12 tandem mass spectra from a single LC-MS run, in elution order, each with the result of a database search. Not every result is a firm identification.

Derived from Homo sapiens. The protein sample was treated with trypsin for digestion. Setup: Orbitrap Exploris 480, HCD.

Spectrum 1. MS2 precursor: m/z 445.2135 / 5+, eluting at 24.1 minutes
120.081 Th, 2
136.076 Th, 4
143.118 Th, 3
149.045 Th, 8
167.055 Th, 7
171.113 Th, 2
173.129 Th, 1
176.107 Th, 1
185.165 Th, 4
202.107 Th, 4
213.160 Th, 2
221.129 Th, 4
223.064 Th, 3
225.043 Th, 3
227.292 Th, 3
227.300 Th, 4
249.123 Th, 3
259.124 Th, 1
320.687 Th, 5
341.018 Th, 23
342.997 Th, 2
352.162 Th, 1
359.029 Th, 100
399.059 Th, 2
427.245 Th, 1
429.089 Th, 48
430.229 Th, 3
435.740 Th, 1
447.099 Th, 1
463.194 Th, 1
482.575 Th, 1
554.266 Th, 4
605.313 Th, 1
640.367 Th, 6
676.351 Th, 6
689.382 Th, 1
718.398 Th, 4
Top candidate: YGNQVSEHTLGTVHTHSAHF
How sure: toss-up
Ions assigned: F immonium 120.08; Y immonium 136.08; b4 463.19; y15+++ 554.27

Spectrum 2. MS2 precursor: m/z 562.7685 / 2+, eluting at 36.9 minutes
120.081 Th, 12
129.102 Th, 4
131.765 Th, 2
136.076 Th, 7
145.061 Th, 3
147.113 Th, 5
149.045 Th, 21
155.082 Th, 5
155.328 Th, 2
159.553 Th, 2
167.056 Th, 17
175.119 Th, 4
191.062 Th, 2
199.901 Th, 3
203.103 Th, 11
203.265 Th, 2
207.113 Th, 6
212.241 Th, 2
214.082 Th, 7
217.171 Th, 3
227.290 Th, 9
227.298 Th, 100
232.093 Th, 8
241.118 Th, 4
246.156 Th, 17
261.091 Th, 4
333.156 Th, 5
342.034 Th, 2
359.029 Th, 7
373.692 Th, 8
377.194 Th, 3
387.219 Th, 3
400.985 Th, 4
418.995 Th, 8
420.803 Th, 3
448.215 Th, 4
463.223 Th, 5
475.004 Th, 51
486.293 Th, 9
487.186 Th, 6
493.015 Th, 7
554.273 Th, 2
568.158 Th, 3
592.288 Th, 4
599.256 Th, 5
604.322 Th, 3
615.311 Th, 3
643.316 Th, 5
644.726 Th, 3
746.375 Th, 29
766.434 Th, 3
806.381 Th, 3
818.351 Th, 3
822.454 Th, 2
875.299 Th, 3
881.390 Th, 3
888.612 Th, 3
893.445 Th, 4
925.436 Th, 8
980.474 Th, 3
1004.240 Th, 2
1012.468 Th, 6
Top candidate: SGSFP[+15.9949]M[+15.9949]PELK
How sure: likely
Ions assigned: F immonium 120.08; y1-H2O 129.10; b2 145.06; y1 147.11; b3-H2O 214.08; b3 232.09; y6++ 373.69; y4 486.29; y5-H2O 615.31; y6 746.38; y7 893.45; y8 980.47

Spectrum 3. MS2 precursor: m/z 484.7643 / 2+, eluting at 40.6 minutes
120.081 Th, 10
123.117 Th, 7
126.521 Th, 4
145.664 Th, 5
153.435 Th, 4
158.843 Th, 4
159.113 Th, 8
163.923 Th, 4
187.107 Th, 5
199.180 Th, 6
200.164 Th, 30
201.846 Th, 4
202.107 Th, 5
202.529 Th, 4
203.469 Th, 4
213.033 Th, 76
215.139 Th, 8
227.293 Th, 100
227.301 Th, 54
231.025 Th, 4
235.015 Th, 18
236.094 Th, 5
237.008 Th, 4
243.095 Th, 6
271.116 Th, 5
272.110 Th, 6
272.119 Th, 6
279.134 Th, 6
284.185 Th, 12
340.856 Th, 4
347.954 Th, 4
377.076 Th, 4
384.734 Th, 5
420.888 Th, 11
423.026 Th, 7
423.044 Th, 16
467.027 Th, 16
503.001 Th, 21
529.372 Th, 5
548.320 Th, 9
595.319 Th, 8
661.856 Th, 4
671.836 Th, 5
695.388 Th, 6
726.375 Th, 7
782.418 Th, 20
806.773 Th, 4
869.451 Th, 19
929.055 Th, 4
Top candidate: VSSFLRPY
How sure: very likely
Molecular formula: C46H69N11O12
Mass error: +1.4 ppm
Cleavage: one end was not made by the enzyme
Ions assigned: F immonium 120.08; a2 159.11; b2 187.11; y2 279.13; y4 548.32; y5 695.39; y6 782.42; y7 869.45

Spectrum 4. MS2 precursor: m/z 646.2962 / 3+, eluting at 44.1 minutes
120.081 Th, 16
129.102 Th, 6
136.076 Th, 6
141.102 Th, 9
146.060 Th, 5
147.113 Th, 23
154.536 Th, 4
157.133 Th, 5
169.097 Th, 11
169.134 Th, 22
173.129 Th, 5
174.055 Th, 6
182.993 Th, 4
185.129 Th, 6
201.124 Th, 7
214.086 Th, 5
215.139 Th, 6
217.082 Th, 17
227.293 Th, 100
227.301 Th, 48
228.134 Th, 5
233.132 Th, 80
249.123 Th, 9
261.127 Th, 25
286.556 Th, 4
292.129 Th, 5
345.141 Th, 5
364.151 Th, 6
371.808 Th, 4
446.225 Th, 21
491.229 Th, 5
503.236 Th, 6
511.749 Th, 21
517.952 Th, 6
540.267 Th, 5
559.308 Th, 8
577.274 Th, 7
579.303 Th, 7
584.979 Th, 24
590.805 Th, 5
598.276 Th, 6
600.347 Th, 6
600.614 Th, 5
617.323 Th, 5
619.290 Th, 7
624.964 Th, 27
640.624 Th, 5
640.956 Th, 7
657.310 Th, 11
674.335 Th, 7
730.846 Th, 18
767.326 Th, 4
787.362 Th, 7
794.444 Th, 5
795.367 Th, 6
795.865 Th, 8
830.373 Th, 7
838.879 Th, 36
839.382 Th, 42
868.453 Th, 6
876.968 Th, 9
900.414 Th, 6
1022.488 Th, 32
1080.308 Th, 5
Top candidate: M[+15.9949]ISEFTW[+3.9949]PNHDLPSDK
How sure: very likely
Molecular formula: C85H125N21O29S
Mass error: -0.3 ppm
Ions assigned: F immonium 120.08; y1-H2O 129.10; y1 147.11; a2 233.13; b2 261.13; int SEF 364.15; y4 446.23; y9-NH3++ 503.24; y9++ 511.75; y5 559.31; int PNHDL 577.27; y10-NH3++ 598.28; p-CH4SO+++ 624.96; p-NH3+++ 640.62; p-NH3+++ 13C 640.96; y11++ 657.31; y6 674.34; y12++ 730.85; y13++ 795.37; y13++ 13C 795.87; y14-NH3++ 830.37; y14++ 838.88; y14++ 13C 839.38; y9 1022.49

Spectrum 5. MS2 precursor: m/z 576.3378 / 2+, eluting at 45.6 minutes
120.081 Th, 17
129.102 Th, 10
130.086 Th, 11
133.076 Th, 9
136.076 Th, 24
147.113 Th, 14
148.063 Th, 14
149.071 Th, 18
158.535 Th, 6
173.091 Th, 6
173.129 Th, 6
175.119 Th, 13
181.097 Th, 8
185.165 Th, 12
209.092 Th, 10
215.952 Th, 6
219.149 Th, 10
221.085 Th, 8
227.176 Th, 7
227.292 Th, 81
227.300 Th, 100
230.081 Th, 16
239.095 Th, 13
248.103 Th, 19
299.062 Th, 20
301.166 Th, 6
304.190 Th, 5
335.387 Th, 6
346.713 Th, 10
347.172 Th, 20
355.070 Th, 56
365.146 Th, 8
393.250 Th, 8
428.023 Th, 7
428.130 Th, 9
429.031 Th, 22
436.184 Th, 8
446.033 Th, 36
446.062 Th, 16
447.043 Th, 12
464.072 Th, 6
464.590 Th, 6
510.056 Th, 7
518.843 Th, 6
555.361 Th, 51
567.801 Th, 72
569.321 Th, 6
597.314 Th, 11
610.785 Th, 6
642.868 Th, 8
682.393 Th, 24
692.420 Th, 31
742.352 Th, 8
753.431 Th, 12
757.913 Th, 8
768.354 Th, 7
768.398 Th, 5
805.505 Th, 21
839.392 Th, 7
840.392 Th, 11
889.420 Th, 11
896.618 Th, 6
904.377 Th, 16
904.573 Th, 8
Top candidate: GW[+3.9949]VIHPLGLR
How sure: very likely
Molecular formula: C54H86N16O12
Mass error: -0.1 ppm
Ions assigned: y1 175.12; b2 248.10; y6++ 346.71; b3 347.17; y5 555.36; a5 569.32; b5 597.31; y6 692.42; y7 805.51; y8 904.57

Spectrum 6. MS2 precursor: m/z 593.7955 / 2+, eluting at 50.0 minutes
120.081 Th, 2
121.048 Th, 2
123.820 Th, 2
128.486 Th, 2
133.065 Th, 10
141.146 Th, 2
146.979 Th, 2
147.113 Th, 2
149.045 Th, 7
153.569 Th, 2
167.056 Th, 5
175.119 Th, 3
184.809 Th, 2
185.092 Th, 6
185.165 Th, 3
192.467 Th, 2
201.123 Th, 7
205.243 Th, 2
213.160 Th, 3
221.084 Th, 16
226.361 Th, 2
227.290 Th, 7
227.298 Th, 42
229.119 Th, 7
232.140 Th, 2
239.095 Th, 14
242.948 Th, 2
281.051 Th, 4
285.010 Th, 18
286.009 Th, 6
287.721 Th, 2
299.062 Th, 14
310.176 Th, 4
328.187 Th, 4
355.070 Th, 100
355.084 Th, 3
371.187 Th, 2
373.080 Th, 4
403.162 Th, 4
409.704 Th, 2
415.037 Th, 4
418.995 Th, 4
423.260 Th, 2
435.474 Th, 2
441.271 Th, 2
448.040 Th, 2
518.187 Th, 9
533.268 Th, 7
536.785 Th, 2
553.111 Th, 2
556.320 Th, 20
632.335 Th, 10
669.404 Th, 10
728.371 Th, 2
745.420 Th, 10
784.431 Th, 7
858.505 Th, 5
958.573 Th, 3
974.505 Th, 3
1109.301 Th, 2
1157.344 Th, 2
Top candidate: DPW[+3.9949]DLPVGQR
How sure: toss-up
Ions assigned: y1 175.12; a2 185.09; b3 403.16; b4 518.19; y5 556.32; y6 669.40; y7 784.43; y8 974.51

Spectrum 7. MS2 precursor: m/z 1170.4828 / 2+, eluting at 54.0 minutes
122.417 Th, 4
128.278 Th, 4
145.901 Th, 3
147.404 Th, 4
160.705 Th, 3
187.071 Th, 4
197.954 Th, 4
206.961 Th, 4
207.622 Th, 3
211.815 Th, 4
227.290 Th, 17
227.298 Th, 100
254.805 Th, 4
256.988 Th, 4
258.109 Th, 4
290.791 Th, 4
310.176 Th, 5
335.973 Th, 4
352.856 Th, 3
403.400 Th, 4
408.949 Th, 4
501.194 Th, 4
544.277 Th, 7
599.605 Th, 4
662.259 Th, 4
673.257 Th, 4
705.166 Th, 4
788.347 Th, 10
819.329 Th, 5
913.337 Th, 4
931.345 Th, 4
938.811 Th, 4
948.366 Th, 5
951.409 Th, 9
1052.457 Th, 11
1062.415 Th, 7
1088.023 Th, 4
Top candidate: EAGENW[+3.9949]QENPETYEDSFYK
How sure: very likely
Molecular formula: C102H138N24O40
Mass error: +0.4 ppm
Ions assigned: b3 258.11; y2 310.18; b5 501.19; y4 544.28; b6-H2O 673.26; y6 788.35; b7 819.33; b8-NH3 931.35; b8 948.37; y7 951.41; y8 1052.46; b9 1062.42

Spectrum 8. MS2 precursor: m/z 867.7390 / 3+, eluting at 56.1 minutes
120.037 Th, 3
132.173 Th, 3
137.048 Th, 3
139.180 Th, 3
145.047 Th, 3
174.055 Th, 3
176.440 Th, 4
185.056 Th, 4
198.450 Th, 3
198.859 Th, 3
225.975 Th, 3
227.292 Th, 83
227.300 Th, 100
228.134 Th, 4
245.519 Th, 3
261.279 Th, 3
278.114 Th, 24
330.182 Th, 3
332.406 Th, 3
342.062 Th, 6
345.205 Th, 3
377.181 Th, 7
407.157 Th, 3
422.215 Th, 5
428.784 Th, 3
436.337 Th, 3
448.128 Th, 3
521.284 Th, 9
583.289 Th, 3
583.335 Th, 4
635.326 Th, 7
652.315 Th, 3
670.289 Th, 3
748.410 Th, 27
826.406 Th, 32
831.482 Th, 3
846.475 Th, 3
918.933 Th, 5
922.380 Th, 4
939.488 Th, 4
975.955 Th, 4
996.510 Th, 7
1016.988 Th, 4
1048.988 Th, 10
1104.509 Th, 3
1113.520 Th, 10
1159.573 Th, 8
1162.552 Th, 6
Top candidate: SW[+3.9949]VQFNSNSQLM[+15.9949]YGLPDSSHVGK
How sure: toss-up
Ions assigned: b2 278.11; b3 377.18; b5 652.32; y8 826.41; y9 939.49; y10 996.51; y19-CH4SO++ 1016.99; y19++ 1048.99; y20-NH3++ 1104.51; y11 1159.57; y21++ 1162.55

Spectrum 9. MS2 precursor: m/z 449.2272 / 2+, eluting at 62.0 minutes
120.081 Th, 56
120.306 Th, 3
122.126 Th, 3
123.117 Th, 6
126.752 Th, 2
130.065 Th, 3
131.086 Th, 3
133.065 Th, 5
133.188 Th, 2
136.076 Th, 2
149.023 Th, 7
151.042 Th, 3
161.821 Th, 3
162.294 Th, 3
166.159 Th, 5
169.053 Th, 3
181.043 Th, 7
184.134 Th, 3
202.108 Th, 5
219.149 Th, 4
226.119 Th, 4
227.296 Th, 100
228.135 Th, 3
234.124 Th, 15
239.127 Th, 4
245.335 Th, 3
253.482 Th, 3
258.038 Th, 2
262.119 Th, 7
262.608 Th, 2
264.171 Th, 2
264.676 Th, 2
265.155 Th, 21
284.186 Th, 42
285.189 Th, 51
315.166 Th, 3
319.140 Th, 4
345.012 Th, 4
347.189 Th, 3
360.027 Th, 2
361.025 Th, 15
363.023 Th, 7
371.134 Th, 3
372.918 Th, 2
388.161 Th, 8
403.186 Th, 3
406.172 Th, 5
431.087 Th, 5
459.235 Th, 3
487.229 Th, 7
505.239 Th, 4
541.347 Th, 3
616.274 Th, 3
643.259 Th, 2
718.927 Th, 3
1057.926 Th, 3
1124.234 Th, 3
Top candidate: NFGSVQFV
How sure: near certain
Molecular formula: C42H60N10O12
Mass error: +0.7 ppm
Cleavage: one end was not made by the enzyme
Ions assigned: F immonium 120.08; a2 234.12; b2 262.12; y2 265.16; int SVQ 315.17; b3 319.14; b4-H2O 388.16; b4 406.17; b5-H2O 487.23; b5 505.24; b6-NH3 616.27

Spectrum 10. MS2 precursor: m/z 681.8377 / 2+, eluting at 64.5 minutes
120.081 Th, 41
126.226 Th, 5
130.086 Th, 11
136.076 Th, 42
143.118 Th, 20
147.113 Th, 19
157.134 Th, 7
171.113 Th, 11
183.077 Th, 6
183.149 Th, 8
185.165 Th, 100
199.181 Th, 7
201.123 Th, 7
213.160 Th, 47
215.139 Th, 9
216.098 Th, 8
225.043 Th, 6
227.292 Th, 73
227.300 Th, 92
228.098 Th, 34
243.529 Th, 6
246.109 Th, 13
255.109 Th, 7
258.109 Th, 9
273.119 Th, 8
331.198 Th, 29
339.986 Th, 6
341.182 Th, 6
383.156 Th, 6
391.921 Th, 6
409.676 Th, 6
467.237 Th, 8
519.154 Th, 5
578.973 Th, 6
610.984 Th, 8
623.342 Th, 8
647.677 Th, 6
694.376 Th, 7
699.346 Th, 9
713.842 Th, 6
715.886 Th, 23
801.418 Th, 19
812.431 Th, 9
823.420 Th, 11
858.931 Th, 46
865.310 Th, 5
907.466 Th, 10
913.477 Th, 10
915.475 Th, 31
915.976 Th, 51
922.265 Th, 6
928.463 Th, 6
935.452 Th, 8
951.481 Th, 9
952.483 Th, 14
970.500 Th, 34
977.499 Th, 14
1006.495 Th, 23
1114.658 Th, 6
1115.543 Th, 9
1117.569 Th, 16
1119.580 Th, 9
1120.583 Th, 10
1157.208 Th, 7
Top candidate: SSAFGTLNW[+3.9949]FTK
How sure: very likely
Molecular formula: C63H91N15O19
Mass error: -0.5 ppm
Ions assigned: F immonium 120.08; y1-NH3 130.09; y1 147.11; b3-H2O 228.10; b3 246.11; y5 699.35; y6 812.43; y7 913.48; y8-H2O 952.48; y8 970.50; y9 1117.57

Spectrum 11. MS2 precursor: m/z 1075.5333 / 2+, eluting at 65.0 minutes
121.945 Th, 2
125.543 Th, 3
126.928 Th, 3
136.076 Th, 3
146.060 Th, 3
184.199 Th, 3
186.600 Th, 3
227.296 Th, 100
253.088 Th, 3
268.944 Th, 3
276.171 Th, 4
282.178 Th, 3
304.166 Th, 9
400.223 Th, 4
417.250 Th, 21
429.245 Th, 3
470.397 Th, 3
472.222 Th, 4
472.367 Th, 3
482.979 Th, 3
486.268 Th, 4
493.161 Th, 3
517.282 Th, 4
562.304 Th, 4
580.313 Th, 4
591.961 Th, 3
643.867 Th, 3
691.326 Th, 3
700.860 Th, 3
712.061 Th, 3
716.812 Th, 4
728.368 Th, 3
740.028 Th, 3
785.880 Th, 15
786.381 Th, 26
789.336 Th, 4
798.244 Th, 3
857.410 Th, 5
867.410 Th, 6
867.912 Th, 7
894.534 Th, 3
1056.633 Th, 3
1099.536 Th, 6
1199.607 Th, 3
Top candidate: W[+3.9949]LLYPM[+15.9949]QVELEGGQGPGQK
How sure: long shot
Ions assigned: Y immonium 136.08; a2 276.17; b2 304.17; b3 417.25; y4 429.25; int PM[+15.9949]QV 472.22; y5 486.27; b4-H2O 562.30; b4 580.31; y8 728.37; y15++ 785.88; y15++ 13C 786.38; y9 857.41; y16++ 867.41; y16++ 13C 867.91; y11 1099.54

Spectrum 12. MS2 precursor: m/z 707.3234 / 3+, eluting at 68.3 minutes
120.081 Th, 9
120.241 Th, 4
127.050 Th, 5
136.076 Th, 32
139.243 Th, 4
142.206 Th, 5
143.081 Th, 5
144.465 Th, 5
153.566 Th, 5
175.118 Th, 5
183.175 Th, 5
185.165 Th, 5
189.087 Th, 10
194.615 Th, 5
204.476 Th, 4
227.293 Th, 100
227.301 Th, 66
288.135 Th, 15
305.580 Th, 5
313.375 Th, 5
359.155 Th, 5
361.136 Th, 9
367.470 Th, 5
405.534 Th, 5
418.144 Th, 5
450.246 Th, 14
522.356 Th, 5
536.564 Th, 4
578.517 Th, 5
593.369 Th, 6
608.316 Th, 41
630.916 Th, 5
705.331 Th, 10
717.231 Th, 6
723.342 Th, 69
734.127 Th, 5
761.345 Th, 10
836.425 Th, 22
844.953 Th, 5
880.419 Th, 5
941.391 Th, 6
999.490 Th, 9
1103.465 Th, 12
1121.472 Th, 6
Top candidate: STGDPW[+3.9949]LTDGSYLDGTGFAR
How sure: toss-up
Ions assigned: F immonium 120.08; Y immonium 136.08; y1 175.12; b2 189.09; int PW[+3.9949] 288.14; b4 361.14; y4 450.25; y6 608.32; y7-H2O 705.33; y7 723.34; b7 761.35; y8 836.43; y16++ 880.42; y9 999.49; b11-H2O 1103.47; b11 1121.47